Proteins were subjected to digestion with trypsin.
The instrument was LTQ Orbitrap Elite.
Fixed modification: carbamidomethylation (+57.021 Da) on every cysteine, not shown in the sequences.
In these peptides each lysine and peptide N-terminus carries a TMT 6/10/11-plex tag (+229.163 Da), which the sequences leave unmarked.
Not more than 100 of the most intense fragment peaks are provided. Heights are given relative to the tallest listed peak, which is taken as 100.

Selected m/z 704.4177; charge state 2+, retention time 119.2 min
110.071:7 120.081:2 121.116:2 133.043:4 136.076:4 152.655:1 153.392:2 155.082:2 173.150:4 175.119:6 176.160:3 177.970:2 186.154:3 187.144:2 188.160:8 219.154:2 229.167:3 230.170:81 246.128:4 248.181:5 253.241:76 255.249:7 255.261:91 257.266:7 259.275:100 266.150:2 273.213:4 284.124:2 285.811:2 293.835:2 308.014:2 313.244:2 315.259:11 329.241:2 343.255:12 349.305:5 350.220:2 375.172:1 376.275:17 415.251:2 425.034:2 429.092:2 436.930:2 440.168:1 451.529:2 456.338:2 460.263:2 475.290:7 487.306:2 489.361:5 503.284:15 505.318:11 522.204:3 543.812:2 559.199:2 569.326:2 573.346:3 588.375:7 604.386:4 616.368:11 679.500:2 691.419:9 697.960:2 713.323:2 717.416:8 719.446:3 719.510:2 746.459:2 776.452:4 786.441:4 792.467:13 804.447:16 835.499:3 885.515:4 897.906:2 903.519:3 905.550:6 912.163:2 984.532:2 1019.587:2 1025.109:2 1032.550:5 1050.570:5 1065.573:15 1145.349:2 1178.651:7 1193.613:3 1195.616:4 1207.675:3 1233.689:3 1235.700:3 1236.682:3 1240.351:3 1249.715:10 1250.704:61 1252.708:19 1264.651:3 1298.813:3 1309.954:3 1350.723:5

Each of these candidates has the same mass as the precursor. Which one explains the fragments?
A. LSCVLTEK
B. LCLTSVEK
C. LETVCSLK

LCLTSVEK, candidate B. Matched b and y ions per candidate: 7 for A, 14 for B and 7 for C.

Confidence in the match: secure
What each peak is:
- imm(C(cam)), 133.043
- whole tag, 230.170
- a1, 315.259
- b1, 343.255
- int CLT, 375.172
- y1, 376.275
- a2, 475.290
- y2-H2O, 487.306
- b2, 503.284
- y2, 505.318
- a3, 588.375
- y3, 604.386
- b3, 616.368
- y4, 691.419
- b4, 717.416
- a5, 776.452
- b5-H2O, 786.441
- y5, 792.467
- b5, 804.447
- b6, 903.519
- y6, 905.550
- b7, 1032.550
- y7, 1065.573